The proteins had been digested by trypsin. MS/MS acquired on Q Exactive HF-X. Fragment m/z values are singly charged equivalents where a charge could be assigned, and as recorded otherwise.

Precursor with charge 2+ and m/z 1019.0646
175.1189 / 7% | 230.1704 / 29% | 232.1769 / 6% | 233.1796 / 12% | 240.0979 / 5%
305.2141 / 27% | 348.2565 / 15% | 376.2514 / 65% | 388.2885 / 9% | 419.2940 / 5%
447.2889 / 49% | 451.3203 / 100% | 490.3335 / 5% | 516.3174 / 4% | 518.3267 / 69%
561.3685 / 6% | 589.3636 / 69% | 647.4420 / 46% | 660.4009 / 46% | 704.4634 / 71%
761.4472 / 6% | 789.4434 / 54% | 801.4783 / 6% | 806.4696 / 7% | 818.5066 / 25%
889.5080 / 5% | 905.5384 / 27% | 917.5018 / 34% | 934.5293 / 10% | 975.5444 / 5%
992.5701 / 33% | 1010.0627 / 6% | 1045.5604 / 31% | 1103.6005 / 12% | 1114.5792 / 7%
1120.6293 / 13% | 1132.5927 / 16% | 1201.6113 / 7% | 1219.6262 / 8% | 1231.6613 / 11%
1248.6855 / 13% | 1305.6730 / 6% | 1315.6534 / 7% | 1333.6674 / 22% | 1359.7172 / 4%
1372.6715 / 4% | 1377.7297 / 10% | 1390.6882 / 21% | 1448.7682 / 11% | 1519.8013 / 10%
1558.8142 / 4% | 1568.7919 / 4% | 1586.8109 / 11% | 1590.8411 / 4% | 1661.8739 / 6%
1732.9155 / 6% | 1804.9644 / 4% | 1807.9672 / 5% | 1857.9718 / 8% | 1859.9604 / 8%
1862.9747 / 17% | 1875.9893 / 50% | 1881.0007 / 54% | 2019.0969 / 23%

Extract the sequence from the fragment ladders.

The precursor m/z of 1019.0646 at charge 2+ translates to a neutral mass of 2036.115 Da.

The y series is read from the C-terminus and starts from water plus a proton (19.018):
y1 451.3203: +432.3025 = K(+304.21)
y3 647.4420: +196.1217 = a gap that could be P + V
y4 704.4634: +57.0214 = G
y5 818.5066: +114.0432 = N
y6 905.5384: +87.0318 = S
y7 992.5701: +87.0317 = S
y8 1120.6293: +128.0592 = Q
y9 1248.6855: +128.0562 = Q
y10 1377.7297: +129.0442 = E
y11 1448.7682: +71.0385 = A
y12 1519.8013: +71.0331 = A
y13 1590.8411: +71.0398 = A
y14 1661.8739: +71.0328 = A
MH+ minus the last y ion: 375.25 = A with the terminal +304.21

b ions in order from the N-terminus, measured from a proton (1.007):
b1 376.2514: +375.2441 = A with the terminal +304.21
b2 447.2889: +71.0375 = A
b3 518.3267: +71.0378 = A
b4 589.3636: +71.0369 = A
b5 660.4009: +71.0373 = A
b6 789.4434: +129.0425 = E
b7 917.5018: +128.0584 = Q
b8 1045.5604: +128.0586 = Q
b9 1132.5927: +87.0323 = S
b10 1219.6262: +87.0335 = S
b11 1333.6674: +114.0412 = N
b12 1390.6882: +57.0208 = G
b14 1586.8109: +196.1227 = a gap that could be P + V
From the last b ion to the whole peptide (MH+, less water): 432.30 = K(+304.21)

From these steps alone: [TMTpro]-AAAAAEQQSSNG(196.1227 Da)K[TMTpro].

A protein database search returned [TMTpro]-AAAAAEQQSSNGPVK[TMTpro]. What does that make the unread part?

- PV: calculated 196.121, observed 196.1227
The peptide's calculated mass is 2036.115 Da.

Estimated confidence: 0.99
Peak annotations: y1 (451.3203); y3 (647.4420); y4 (704.4634); y5 (818.5066); y6 (905.5384); y7 (992.5701); y8 (1120.6293); y9 (1248.6855); y10 (1377.7297); y11 (1448.7682); y12 (1519.8013); y13 (1590.8411); y14 (1661.8739); b1 (376.2514); b2 (447.2889); b3 (518.3267); b4 (589.3636); b5 (660.4009); b6 (789.4434); b7 (917.5018); b8 (1045.5604); b9 (1132.5927); b10 (1219.6262); b11 (1333.6674); b12 (1390.6882); b14 (1586.8109); y5-NH3 (801.4783); y7-NH3 (975.5444); y8-NH3 (1103.6005); y9-NH3 (1231.6613); y10-H2O (1359.7172); b9-H2O (1114.5792); b10-H2O (1201.6113); b11-H2O (1315.6534); b12-H2O (1372.6715); b14-H2O (1568.7919); a1 (348.2565); a2 (419.2940); a3 (490.3335); a4 (561.3685); a6 (761.4472); a7 (889.5080); a11 (1305.6730); a14 (1558.8142); precursor-H2O²⁺ (1010.0627); tag ion (305.2141)